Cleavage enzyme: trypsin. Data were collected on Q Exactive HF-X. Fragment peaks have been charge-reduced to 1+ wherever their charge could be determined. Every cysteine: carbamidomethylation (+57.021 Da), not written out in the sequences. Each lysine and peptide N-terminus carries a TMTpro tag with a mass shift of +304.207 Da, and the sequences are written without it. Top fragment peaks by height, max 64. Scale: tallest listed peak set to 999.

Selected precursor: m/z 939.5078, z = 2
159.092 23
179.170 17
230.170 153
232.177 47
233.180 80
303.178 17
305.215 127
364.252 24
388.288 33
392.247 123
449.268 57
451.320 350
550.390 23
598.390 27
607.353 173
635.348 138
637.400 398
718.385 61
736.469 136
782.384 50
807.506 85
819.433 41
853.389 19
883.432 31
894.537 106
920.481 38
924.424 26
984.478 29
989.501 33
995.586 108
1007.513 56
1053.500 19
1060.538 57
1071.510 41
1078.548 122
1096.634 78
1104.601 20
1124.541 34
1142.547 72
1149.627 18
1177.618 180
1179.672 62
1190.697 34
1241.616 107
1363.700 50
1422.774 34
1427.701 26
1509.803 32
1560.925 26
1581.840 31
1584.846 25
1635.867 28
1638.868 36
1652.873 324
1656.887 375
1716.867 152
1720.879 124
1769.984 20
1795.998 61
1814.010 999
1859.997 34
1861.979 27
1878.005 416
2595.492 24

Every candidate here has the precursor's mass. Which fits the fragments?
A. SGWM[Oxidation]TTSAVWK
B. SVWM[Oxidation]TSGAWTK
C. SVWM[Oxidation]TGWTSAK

Choice A, SGWM[Oxidation]TTSAVWK. Matched ions (b and y): 17 for A, 3 for B and 3 for C.

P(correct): 0.99
Assignments:
* 159.092 = immonium W
* 305.215 = whole tag
* 364.252 = a1
* 392.247 = b1
* 449.268 = b2
* 451.320 = y1
* 607.353 = a3
* 635.348 = b3
* 637.400 = y2
* 718.385 = b4-64
* 736.469 = y3
* 782.384 = b4
* 807.506 = y4
* 819.433 = b5-64
* 883.432 = b5
* 894.537 = y5
* 920.481 = b6-64
* 984.478 = b6
* 995.586 = y6
* 1007.513 = b7-64
* 1053.500 = b7-18
* 1071.510 = b7
* 1078.548 = b8-64
* 1096.634 = y7
* 1124.541 = b8-18
* 1142.547 = b8
* 1177.618 = b9-64
* 1179.672 = y8-64
* 1241.616 = b9
* 1363.700 = b10-64
* 1422.774 = y10-64
* 1427.701 = b10
* 1878.005 = precursor